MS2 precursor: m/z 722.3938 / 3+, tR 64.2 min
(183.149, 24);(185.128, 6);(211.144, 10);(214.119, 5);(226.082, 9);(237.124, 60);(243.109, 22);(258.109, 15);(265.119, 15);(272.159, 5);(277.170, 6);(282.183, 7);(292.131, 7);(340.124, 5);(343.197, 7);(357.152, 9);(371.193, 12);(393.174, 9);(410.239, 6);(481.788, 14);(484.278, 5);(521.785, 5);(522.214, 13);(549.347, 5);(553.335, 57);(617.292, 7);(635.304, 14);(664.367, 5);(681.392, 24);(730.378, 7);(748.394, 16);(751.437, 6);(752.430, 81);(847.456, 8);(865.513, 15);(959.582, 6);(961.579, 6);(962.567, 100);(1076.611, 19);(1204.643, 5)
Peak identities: 183.15 = int. PI-CO; 185.13 = y1+; 211.14 = int. PI; 214.12 = int. VN; 237.12 = a2+; 243.11 = int. NQ; 258.11 = int. QE; 265.12 = b2+; 272.16 = y2+; 277.17 = y5++; 282.18 = int. PIA; 292.13 = int. YQ; 343.20 = y3+; 357.15 = int. NQN; 371.19 = int. QEL; 393.17 = b3+; 410.24 = int. PIAQ; 481.79 = y9++; 484.28 = int. QELL; 553.34 = y5+; 617.29 = b5-H2O+; 635.30 = b5+; 664.37 = y6-NH3+; 681.39 = y6+; 730.38 = b6-H2O+; 748.39 = b6+; 752.43 = y7+; 847.46 = b7+; 865.51 = y8+; 962.57 = y9+; 1076.61 = y10+
First choice: TYQELLVNQNPIAQPLASR[+10.0083]
Confidence in the match: near certain, 99%
PTMs: a heavy SILAC label on R19; Molecular formula: C89[13C]6H155N23[15N]4O30; Intensity explained: 91%; Cleavages seen: 14 of 18; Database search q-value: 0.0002; Order not shown by the fragments: T1-Y2, E4-L5, N8-Q9, P15-L16

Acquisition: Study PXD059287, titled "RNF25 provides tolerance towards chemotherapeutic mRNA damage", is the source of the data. Derived from Homo sapiens. The sample: strain: HAP1; material: cells; dose: 5 µM; time: 4 hours; extract: diGly (ubiquitin remnant) peptide enrichment. The proteins underwent trypsin digestion. MS2 spectra: HCD, acquired on Q Exactive Plus.